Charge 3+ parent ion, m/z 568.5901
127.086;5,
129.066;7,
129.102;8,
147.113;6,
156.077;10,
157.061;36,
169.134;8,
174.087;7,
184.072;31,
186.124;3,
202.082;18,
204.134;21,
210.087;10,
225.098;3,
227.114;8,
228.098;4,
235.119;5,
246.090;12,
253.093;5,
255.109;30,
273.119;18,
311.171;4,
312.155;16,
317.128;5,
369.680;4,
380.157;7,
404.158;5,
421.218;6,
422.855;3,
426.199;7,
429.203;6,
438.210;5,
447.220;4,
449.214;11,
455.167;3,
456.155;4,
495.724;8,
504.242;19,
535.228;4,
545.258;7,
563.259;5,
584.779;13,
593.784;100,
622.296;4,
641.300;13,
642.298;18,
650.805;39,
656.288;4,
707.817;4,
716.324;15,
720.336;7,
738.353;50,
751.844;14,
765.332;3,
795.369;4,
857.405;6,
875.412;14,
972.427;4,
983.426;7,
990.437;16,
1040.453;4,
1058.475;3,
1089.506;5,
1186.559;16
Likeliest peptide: [+57.0215]-GSAMNPVDHPHGGGEGK
Conf.: 0.70
Annotation:
- y12++, 593.784
- y8, 738.353
- y13++, 650.805
- b2-H2O, 184.072
- b3-H2O, 255.109
- y2, 204.134
- y6, 504.242
- y13-NH3++, 642.298
- b3, 273.119
- b2, 202.082
- y12, 1186.559
- y10, 990.437
- internal PVD, 312.155
- y14++, 716.324
- y9, 875.412
- y15++, 751.844
- y7, 641.300
- y12-H2O++, 584.779
- internal MN, 246.090
- internal PVDH, 449.214
- y1-H2O, 129.102
- y10++, 495.724
- a2, 174.087
- y8-H2O, 720.336
- internal NPVD, 426.199
- y11++, 545.258
- y9-H2O, 857.405
- y1, 147.113
- internal HPHG, 429.203
- internal HP, 235.119
- y9++, 438.210
- y11, 1089.506
- internal AMN, 317.128
- internal DH, 253.093
- b4, 404.158
- y5, 447.220
- y8++, 369.680
- y14-NH3++, 707.817
- internal PHGGGE, 535.228
- y10-H2O, 972.427
- internal NPV, 311.171
- internal DH-CO, 225.098
- y2-H2O, 186.124

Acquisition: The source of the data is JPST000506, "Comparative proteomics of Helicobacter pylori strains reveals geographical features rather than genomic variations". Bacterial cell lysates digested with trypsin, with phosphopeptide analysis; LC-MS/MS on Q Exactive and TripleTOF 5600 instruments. Proteins were proteolysed with trypsin.